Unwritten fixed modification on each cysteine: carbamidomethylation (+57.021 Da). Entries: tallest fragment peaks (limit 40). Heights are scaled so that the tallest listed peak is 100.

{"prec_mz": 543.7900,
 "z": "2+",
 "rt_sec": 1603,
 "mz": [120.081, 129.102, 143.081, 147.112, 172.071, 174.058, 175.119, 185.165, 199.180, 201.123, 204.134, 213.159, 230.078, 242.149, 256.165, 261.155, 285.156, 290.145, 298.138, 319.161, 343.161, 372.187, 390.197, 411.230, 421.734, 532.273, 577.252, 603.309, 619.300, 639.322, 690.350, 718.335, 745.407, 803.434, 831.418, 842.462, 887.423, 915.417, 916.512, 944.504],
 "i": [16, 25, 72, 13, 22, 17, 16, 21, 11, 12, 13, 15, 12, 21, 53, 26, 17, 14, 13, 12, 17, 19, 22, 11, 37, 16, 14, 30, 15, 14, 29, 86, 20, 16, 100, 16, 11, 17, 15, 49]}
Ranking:
1. (carb)-VLLDNVENK | very strong, 99%
Formula: C46H79N13O17
Monoisotopic mass: 1085.5717 Da
Precursor error: -5.7 ppm
Share of listed intensity explained: 54%
Bonds covered: 7 of 8
Stretches of unproven order: N5-V6
Ions assigned: y1-H2O at 129.102 | b1 at 143.081 | y1 at 147.112 | internal-DN at 230.078 | b2 at 256.165 | y2 at 261.155 | internal-LDN at 343.161 | y3-H2O at 372.187 | y3 at 390.197 | y5 at 603.309 | y6 at 718.335 | y7 at 831.418 | y8 at 944.504

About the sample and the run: The sample comes from Homo sapiens. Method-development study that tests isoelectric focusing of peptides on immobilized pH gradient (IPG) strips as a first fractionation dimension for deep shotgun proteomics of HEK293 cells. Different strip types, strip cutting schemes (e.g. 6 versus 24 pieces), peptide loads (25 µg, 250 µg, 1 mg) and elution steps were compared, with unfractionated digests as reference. The sample: run type: fraction series; strain: HEK293; material: cells; fraction: 03. Protease: trypsin. Ion dissociation was performed by HCD.